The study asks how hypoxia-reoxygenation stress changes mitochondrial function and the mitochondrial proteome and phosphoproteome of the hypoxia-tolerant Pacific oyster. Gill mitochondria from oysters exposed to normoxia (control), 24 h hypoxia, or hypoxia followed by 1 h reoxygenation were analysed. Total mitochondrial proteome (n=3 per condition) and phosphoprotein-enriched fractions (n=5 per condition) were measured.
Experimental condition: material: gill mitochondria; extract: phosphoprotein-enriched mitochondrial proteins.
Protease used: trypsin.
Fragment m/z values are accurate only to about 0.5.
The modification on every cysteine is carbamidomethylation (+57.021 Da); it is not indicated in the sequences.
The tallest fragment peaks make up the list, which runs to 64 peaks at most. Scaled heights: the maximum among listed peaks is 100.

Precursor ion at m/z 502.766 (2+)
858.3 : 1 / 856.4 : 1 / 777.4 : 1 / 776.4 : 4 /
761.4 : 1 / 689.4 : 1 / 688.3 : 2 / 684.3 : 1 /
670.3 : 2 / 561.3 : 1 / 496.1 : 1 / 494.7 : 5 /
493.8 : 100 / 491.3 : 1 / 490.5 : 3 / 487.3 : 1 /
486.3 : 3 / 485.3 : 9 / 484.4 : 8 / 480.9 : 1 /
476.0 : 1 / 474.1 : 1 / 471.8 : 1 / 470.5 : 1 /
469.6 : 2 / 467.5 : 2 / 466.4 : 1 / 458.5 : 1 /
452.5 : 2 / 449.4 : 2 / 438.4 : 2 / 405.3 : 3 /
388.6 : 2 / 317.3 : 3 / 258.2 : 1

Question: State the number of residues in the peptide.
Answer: Length: 9 residues.

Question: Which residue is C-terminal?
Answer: K (lysine).

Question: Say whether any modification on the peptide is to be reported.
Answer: The answer is no.

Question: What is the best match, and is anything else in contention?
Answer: EVSKEDGLK - 99%

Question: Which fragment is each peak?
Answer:
ion	m/z
y3	317.3
y7++	388.6
y8++	438.4
precursor-H2O++	493.8
b6-H2O	670.3
y7	776.4
y7 M+1	777.4